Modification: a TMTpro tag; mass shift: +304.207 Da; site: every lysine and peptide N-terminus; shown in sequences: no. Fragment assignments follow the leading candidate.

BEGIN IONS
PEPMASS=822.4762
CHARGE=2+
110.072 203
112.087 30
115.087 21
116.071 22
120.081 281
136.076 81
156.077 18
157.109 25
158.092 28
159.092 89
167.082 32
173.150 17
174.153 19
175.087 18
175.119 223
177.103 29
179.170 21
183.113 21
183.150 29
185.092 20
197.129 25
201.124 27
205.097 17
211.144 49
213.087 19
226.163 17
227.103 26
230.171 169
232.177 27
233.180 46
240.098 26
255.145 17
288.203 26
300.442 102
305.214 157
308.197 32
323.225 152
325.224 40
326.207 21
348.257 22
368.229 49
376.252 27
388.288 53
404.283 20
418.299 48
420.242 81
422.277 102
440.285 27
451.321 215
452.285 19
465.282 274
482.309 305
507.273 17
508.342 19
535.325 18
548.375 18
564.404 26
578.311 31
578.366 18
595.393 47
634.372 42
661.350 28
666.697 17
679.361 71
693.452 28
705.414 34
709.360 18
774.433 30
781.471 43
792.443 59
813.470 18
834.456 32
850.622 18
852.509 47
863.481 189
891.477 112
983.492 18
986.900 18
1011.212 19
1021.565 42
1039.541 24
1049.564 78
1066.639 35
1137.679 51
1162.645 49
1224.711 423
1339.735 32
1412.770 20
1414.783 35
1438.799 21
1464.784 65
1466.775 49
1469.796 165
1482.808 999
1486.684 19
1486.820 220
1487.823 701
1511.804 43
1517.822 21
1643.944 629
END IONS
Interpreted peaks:
y1 +R: 175.119
y2 +L: 288.203
y4 +PP: 482.309
y5 +L: 595.393
y6 +W: 781.471
y7 +A: 852.509
y9 +TL: 1066.639
y10 +A: 1137.679
y11 +S: 1224.711
b1 +N(deam): 420.242
b2 +S: 507.273
b3 +A: 578.311
b4 +T: 679.361
b5 +L: 792.443
b6 +A: 863.481
b7 +W: 1049.564
b8 +L: 1162.645
y1-H2O: 157.109
y1-NH3: 158.092
y3-NH3: 368.229
y4-NH3: 465.282
y5-NH3: 578.366
b4-H2O: 661.350
b5-H2O: 774.433
b10-NH3: 1339.735
a7: 1021.565
parent-H2O++: 813.470
parent: 1643.944
LPP internal: 308.197
imm(R-NH3): 112.087
imm(W): 159.092
tag ion: 305.214
Candidate sequences: {"N(deam)SATLAWLPPLR": "99%"}
Modified residues: deamidation on N1
Chemical formula: C70[13C]7H123N17[15N]2O20
Calculated mass: 1642.9367 Da
Precursor mass error: +0.7 ppm
Bonds covered: 10 of 11
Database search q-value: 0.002
Species: Homo sapiens
Residues the ladder does not order: none

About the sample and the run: Sample origin: Homo sapiens. Protease for the digest: trypsin. Note that the instrument was Q Exactive HF-X. The peak lists were processed by MaxQuant, which moves fragments of known charge to their 1+ m/z.